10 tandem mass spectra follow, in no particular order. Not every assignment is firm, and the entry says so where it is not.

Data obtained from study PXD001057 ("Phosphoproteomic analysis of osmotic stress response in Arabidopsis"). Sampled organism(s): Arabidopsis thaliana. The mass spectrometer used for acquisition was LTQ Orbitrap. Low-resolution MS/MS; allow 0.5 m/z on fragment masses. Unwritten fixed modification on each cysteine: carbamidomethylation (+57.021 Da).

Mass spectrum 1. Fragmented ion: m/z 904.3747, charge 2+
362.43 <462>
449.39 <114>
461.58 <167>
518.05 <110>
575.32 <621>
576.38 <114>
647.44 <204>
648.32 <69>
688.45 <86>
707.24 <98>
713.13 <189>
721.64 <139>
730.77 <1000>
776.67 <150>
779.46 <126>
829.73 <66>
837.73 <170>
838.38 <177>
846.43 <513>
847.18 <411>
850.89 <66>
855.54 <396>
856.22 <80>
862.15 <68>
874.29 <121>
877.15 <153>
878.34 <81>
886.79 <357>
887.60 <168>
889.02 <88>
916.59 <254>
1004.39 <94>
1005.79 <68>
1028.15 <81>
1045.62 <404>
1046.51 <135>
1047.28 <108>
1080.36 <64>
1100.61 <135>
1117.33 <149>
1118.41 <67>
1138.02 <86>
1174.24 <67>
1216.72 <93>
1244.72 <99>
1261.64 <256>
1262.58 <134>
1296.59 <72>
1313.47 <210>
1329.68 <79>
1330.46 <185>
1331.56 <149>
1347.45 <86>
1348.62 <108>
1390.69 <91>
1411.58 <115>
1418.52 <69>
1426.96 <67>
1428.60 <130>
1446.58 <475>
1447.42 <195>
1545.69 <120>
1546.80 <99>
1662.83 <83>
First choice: YSS[Phospho]ESEENNLNVSQK
Confidence in the match: medium
Close rivals: YS[Phospho]SESEENNLNVSQK (very low)
Identified fragments (best match):
mz,ion
730.77,y13-H3PO4++
575.32,y5
1446.58,b12
362.43,y3
1045.62,y9
855.54,p-H3PO4++
1261.64,y11
916.59,y8
1447.42,b12 iso1
1330.46,b11-NH3
1331.56,b11-NH3 iso1
1046.51,y9 iso1
1262.58,y11 iso1
1428.60,b12-H2O
779.46,y13++
874.29,b7-H2O
576.38,y5 iso1
449.39,b4-H3PO4
1348.62,b12-H3PO4
1244.72,y11-NH3
1390.69,y12
1347.45,b11
688.45,y6
1329.68,b11-H2O
1418.52,a12

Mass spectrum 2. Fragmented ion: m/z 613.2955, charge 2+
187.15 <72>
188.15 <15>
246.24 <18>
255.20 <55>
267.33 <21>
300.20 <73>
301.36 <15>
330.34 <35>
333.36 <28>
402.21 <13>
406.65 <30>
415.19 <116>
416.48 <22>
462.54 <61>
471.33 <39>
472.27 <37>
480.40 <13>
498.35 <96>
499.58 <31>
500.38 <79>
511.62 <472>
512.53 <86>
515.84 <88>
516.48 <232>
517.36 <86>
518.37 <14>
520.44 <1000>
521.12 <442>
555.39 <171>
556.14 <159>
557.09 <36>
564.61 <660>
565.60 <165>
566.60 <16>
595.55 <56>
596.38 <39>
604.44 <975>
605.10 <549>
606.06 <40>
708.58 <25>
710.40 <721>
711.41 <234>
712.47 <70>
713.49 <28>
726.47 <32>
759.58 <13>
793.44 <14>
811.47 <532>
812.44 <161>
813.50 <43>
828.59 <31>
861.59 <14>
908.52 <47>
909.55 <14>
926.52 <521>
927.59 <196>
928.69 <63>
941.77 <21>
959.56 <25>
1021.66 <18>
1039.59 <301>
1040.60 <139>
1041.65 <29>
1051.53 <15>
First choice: SVLDTPLS[Phospho]SAR
Confidence in the match: low
Close rivals: SVLDTPLSS[Phospho]AR (low)
Identified fragments (best match):
mz,ion
520.44,y9++
604.44,p-H2O++
710.40,y6
564.61,p-H3PO4++
811.47,y7
926.52,y8
521.12,y10-H3PO4++
1039.59,y9
711.41,y6 iso1
516.48,b5
927.59,y8 iso1
812.44,y7 iso1
415.19,b4
498.35,b5-H2O
517.36,b5 iso1
500.38,y4
300.20,b3
187.15,b2
908.52,y8-H2O
471.33,y9-H3PO4++
726.47,b7
828.59,y8-H3PO4
333.36,y3
708.58,b7-H2O
941.77,y9-H3PO4
246.24,y2
1051.53,b10
402.21,y4-H3PO4

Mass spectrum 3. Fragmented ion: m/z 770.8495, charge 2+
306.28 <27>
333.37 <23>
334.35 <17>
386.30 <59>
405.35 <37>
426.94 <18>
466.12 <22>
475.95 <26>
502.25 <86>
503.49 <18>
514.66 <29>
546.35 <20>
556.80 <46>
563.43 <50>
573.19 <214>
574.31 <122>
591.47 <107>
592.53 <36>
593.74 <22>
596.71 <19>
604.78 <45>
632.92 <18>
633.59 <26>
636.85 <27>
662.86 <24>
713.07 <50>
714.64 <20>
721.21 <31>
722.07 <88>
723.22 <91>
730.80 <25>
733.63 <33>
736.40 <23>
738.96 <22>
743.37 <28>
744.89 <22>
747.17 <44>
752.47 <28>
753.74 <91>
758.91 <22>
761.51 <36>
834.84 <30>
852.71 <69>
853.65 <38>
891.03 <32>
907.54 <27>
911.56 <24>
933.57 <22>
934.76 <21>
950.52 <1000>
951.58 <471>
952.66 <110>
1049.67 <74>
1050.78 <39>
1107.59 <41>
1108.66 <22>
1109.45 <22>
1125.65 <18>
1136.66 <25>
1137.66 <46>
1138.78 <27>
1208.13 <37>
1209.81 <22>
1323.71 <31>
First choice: WFASVPAS[Phospho]TQPNR
Confidence in the match: medium
Close rivals: WFASVPAST[Phospho]QPNR (very low)
Identified fragments (best match):
mz,ion
950.52,y8
951.58,y8 iso1
591.47,b5
722.07,p-H3PO4++
1049.67,y9
852.71,y8-H3PO4
386.30,y3
563.43,a5
1137.66,b10-H2O
1050.78,y9 iso1
405.35,b3
592.53,b5 iso1
1138.78,b10-H2O iso1
306.28,a2
1136.66,y10
933.57,y8-NH3

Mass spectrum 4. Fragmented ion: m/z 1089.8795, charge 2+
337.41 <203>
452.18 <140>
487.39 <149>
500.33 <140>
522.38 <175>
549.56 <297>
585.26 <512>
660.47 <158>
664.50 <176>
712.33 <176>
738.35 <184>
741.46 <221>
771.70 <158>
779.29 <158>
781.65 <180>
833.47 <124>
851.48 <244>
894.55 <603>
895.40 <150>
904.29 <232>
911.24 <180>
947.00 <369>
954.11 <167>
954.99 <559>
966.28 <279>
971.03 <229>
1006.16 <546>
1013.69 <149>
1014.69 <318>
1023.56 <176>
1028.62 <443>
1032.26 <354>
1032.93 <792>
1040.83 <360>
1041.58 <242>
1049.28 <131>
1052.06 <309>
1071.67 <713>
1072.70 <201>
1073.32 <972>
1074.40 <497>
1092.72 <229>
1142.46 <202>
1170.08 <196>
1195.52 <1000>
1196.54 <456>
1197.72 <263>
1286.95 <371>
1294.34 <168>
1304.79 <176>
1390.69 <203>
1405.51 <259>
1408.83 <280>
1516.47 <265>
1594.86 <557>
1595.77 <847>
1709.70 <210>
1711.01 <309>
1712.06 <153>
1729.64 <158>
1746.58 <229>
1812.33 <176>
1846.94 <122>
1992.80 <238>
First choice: SSS[Phospho]GADGENVDGEDDDDTGEK
Confidence in the match: low
Close rivals: SS[Phospho]SGADGENVDGEDDDDTGEK (very low); S[Phospho]SSGADGENVDGEDDDDTGEK (very low)
Identified fragments (best match):
mz,ion
1195.52,y11
894.55,y8
1594.86,y15
585.26,b6
1196.54,y11 iso1
1040.83,p-H3PO4++
549.56,y5
1408.83,y13
1709.70,y16
1390.69,y13-H2O
664.50,y6
1023.56,y9
954.11,y19-H3PO4++
779.29,y7
895.40,y8 iso1
487.39,b6-H3PO4
452.18,b5-H2O
1846.94,b18

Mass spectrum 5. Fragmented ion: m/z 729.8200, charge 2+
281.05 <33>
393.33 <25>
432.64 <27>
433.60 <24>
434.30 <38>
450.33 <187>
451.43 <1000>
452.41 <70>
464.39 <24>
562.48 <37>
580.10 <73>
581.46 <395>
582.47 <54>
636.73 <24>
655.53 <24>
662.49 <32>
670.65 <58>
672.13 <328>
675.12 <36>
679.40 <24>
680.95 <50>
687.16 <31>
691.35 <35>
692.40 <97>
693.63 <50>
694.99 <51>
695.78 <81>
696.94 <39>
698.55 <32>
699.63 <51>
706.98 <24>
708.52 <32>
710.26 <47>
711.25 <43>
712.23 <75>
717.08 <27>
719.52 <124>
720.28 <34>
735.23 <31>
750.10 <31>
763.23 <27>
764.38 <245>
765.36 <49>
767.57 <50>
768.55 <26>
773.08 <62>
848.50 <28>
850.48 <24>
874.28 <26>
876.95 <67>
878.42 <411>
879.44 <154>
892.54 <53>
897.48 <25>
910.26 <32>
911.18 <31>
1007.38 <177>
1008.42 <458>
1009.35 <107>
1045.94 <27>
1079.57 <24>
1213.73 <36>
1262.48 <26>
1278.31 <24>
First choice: S[Phospho]LIGLSLTT[Phospho]S[Phospho]VK
Confidence in the match: very low
Close rivals: S[Phospho]LIGLSLT[Phospho]TS[Phospho]VK (very low)
Identified fragments (best match):
mz,ion
451.43,b4
1008.42,y8
764.38,b7
1009.35,y8 iso1
452.41,b4 iso1
767.57,b8-H3PO4
765.36,b7 iso1
710.26,y6-H3PO4
281.05,b2
768.55,b8-H3PO4 iso1

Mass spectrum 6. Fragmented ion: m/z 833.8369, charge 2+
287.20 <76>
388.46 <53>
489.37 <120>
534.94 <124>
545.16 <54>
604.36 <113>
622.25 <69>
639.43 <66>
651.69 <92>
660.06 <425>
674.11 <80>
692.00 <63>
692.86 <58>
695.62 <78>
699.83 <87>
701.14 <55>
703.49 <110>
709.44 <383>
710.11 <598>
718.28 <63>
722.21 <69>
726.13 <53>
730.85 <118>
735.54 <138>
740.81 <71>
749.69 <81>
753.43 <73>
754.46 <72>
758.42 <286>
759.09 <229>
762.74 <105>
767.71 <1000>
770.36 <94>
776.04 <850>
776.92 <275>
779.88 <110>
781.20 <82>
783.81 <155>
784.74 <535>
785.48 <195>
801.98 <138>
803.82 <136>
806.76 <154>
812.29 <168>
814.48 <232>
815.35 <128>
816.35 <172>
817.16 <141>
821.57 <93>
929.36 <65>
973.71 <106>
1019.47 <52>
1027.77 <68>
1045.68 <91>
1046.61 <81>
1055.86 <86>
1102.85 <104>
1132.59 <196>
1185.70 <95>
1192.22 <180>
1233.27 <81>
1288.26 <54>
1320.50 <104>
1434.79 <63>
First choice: GTKFTS[Phospho]EDVM[Oxidation]QNVD
Confidence in the match: fairly high
Identified fragments:
mz,ion
767.71,b13++
784.74,p-H3PO4++
1192.22,b10
534.94,b5
1320.50,b11
1233.27,y10
674.11,a6
287.20,b3
622.25,y5
718.28,b13-H3PO4++

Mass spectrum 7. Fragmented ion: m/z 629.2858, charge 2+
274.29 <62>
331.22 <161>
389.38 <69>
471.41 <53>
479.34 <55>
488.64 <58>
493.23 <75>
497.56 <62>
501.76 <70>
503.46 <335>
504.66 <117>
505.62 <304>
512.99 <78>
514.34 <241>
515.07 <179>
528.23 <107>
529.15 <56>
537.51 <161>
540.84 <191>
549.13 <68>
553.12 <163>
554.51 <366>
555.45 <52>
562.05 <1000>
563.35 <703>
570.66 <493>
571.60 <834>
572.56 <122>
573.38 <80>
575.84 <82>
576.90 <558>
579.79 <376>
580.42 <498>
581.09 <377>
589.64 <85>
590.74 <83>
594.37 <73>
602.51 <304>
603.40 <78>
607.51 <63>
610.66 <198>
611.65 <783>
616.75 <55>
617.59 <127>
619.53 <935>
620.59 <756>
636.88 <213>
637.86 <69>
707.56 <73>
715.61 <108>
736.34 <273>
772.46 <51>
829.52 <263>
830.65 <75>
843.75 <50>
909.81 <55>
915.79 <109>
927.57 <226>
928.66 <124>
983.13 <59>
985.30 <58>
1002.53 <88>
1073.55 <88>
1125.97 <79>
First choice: ALAS[Phospho]FRSNPTN
Confidence in the match: fairly high
Close rivals: ALASFRS[Phospho]NPTN (very low)
Identified fragments (best match):
mz,ion
563.35,b10++
580.42,p-H3PO4++
829.52,b8-H3PO4
514.34,y5-H2O or b10-H3PO4++
927.57,b8
331.22,y3
537.51,y9++
928.66,b8 iso1
715.61,b7-H3PO4
1073.55,y9
1002.53,y8
830.65,b8-H3PO4 iso1
501.76,y8++

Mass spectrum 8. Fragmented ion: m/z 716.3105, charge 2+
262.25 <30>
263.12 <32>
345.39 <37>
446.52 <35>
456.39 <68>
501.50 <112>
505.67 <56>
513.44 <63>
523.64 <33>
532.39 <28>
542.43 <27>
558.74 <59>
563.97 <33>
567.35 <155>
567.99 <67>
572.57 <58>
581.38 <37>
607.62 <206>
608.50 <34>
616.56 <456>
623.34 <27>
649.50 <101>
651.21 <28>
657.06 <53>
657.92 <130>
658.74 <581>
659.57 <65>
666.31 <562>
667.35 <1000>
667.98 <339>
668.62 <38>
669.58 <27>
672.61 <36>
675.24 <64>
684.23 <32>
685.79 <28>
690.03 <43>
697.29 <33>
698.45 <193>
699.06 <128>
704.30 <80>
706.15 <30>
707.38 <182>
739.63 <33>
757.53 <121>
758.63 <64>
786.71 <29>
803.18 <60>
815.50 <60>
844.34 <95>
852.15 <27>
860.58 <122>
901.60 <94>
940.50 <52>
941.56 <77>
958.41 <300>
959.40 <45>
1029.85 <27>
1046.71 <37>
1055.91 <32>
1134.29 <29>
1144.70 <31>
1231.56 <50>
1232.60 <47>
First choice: SLSGEGGSGTGS[Phospho]LSR
Confidence in the match: medium
Close rivals: SLSGEGGSGTGSLS[Phospho]R (very low)
Identified fragments (best match):
mz,ion
667.35,p-H3PO4++
616.56,y13++
958.41,y10
707.38,p-H2O++
567.35,y13-H3PO4++
860.58,y10-H3PO4
757.53,y7
501.50,y5-H3PO4
844.34,y8
901.60,y9
704.30,a9
675.24,b8
758.63,y7 iso1
815.50,b10-H2O
940.50,y10-H2O
1231.56,y13
1232.60,y13 iso1
262.25,y2
542.43,y4

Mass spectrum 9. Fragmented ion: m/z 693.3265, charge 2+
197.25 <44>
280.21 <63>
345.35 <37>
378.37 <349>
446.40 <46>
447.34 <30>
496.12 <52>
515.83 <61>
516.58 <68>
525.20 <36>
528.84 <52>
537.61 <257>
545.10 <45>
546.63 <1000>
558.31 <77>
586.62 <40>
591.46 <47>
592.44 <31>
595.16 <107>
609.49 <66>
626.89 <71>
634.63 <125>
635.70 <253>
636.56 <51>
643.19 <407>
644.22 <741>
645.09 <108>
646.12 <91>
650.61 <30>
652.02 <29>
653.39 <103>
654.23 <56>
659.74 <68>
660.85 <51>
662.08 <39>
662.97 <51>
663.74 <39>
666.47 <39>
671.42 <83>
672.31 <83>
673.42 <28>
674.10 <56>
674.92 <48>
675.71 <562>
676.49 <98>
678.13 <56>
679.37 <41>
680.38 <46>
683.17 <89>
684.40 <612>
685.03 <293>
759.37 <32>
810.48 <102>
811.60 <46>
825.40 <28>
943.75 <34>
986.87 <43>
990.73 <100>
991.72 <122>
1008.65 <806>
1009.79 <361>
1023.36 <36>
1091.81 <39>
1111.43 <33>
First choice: VPT[Phospho]PTNSYTGIR
Confidence in the match: fairly high
Close rivals: VPTPT[Phospho]NSYTGIR (very low)
Identified fragments (best match):
mz,ion
546.63,y10-H3PO4++
1008.65,y9
684.40,p-H2O++
1009.79,y9 iso1
378.37,b3
991.72,y9-NH3
595.16,y11-H3PO4++ or y10++
810.48,y7
990.73,y9-H2O
558.31,b5-H2O
609.49,y5
280.21,b3-H3PO4
591.46,y5-H2O
446.40,y4
811.60,y7 iso1
197.25,b2
1091.81,y10-H3PO4
345.35,y3
943.75,b9-H3PO4
759.37,b7-H2O

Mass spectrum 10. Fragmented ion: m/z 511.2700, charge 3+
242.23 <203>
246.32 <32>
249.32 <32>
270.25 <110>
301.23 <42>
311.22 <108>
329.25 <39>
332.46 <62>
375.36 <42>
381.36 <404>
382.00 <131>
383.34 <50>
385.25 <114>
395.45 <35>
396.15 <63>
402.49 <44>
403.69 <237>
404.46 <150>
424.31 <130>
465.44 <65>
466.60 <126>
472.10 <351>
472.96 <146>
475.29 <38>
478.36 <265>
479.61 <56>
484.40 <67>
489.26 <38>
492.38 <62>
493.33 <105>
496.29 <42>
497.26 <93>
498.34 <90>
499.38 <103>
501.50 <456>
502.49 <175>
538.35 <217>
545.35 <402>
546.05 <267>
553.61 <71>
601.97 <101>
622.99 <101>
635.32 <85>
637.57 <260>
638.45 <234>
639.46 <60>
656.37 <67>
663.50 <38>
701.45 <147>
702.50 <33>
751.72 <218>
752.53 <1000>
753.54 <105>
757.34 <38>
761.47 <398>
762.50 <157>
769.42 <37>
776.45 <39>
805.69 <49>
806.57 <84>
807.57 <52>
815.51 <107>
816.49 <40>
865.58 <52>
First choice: QQAISAGLPS[Phospho]PRPK selected as M+2
Confidence in the match: high
Identified fragments:
mz,ion
501.50,y9++
381.36,y6++
545.35,y10++
761.47,y6
478.36,p-H3PO4+++
637.57,y12++
762.50,y6 iso1
701.45,y13++
424.31,b4-NH3
466.60,y8++
385.25,b8++
311.22,b3-NH3 or y8+++
601.97,y11++
497.26,y4
656.37,b7
496.29,y10-H3PO4++
776.45,y7-H3PO4
663.50,y6-H3PO4
769.42,b8